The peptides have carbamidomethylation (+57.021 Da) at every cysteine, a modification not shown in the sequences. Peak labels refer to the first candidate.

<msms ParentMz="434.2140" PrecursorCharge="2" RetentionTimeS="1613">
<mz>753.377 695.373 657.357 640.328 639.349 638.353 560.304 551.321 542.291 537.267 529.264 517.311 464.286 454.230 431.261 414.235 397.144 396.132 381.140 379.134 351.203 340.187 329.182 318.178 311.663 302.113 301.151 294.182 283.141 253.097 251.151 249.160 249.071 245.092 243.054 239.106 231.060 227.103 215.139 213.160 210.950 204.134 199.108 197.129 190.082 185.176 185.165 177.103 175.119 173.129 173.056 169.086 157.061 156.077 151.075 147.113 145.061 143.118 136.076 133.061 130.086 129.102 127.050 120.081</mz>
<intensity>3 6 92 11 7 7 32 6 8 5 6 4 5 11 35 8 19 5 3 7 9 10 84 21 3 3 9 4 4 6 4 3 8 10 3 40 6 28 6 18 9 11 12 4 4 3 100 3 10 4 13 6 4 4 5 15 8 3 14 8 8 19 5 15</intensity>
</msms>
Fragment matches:
147.11  y1 +K
294.18  y2 +F
351.20  y3 +G
464.29  y4 +L
551.32  y5 +S
638.35  y6 +S
695.37  y7 +G
173.06  b2 +DG
129.10  y1-H2O
130.09  y1-NH3
145.06  a2
120.08  F immonium
Best hit: DGGSSLGFK - strong, 90%
Modified residues: none | Bonds covered: 7 of 8 | Protein match: Insulin receptor (INSR, P06213) | Location: 1344-1352 | Organism: Homo sapiens

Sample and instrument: Source species: Homo sapiens. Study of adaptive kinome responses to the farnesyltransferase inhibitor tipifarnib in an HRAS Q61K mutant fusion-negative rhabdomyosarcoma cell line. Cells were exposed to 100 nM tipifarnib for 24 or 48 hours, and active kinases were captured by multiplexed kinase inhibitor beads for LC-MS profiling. Cell lysates (1 mg protein) enriched on multiplexed kinase inhibitor beads, eluted, reduced/alkylated, trypsin digested, C18 desalted; 120-min nanoLC gradient on 25 cm EASY-Spray C18, Orbitrap Exploris 480 DDA HCD. Sample details: strain: SMS-CTR; material: rhabdomyosarcoma cell line; genotype: HRAS Q61K mutant; extract: multiplexed kinase inhibitor bead enrichment. Protease used: trypsin. Peptide fragmentation: HCD.